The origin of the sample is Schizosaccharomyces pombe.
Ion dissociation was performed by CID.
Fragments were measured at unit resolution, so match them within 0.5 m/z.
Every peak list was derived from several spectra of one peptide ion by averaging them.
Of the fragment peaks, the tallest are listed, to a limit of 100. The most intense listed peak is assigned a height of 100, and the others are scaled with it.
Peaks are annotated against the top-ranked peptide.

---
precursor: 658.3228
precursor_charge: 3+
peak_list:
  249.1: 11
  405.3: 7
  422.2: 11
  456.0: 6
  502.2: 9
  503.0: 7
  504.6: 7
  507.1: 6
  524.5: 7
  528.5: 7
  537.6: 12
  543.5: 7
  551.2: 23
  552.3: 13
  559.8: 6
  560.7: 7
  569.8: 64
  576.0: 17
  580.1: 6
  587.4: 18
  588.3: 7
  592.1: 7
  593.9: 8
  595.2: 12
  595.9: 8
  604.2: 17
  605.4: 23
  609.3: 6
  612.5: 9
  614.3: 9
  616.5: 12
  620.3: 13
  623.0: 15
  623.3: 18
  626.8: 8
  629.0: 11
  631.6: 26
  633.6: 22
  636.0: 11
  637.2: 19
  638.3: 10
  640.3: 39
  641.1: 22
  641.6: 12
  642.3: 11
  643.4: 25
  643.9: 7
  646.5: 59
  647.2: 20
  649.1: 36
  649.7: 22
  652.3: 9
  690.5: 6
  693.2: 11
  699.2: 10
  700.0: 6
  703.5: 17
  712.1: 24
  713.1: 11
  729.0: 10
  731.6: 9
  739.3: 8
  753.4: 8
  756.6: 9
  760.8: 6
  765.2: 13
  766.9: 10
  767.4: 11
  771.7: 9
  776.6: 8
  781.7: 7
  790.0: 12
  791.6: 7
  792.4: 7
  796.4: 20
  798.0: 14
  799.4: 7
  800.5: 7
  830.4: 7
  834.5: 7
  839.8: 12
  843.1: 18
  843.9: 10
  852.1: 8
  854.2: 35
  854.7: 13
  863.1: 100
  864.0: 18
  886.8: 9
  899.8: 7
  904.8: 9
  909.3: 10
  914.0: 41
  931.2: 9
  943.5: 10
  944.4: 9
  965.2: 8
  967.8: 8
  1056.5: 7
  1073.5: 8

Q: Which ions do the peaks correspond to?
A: 249.1 -> b2+, 405.3 -> y3-NH3+, 422.2 -> y3+, 551.2 -> y4+, 652.3 -> y5+, 693.2 -> b6+, 712.1 -> b13++, 776.6 -> b14++, 863.1 -> y15++, 909.3 -> b8+

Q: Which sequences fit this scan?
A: FTPPSYSEVEALTEQFK
Posterior probability: 0.99

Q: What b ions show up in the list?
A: b2, b6, b8, b13 and b14.

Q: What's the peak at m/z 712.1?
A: m/z 712.1 is due to b13++, that is, the first 13 residues (FTPPSYSEVEALT), charge 2+.

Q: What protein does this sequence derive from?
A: Uncharacterized transcriptional regulatory protein C1F7.11c (SPAC1F7.11c, Q09922), residues 446 to 462.

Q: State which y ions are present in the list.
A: y3, y4, y5 and y15.